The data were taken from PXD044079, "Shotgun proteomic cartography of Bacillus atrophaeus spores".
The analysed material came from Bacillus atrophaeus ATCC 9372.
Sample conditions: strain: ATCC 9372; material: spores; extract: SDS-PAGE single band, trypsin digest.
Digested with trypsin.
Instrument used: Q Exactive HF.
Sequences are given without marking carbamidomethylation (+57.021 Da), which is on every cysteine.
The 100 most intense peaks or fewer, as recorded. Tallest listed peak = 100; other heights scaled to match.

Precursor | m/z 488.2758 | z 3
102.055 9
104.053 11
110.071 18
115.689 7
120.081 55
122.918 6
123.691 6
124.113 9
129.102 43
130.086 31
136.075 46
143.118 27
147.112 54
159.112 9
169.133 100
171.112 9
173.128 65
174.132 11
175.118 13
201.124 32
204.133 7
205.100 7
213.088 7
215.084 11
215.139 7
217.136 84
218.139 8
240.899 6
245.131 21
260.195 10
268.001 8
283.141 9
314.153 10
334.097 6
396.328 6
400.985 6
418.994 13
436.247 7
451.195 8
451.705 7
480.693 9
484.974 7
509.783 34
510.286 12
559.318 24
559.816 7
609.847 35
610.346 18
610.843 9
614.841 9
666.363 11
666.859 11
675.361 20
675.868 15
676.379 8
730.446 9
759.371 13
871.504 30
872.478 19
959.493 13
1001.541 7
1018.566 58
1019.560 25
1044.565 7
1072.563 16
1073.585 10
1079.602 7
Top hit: IMTVFGTRPEAIK
Posterior probability: 99%
Mods: none
Chemical formula: C66H111N17O18S
Theoretical neutral mass: 1461.8014 Da
Bond coverage: 7 of 12
Source protein: UDP-N-acetylglucosamine 2-epimerase (non-hydrolyzing) (BATR1942_15730, A0ABM5M1R5)
Position in protein: 6-18
Neutral mass: 1461.806 Da
Order taken from the database: G6-A11
Labelled peaks: 102.055 imm. E, 104.053 imm. M, 120.081 imm. F, 129.102 y1-H2O, 130.086 y1-NH3, 147.112 y1, 173.128 int. TV-CO, 174.132 int. TV-CO isotope, 201.124 int. TV, 217.136 a2, 218.139 a2 isotope, 245.131 b2, 260.195 y2, 436.247 y8^2+, 509.783 y9^2+, 510.286 y9^2+ isotope, 559.318 y10^2+, 559.816 y10^2+ isotope, 609.847 y11^2+, 610.346 y11^2+ isotope, 610.843 y11^2+ 2nd isotope, 666.363 y12-H2O^2+, 666.859 y12-NH3^2+, 675.361 y12^2+, 675.868 y12^2+ isotope, 871.504 y8, 1001.541 y9-NH3, 1018.566 y9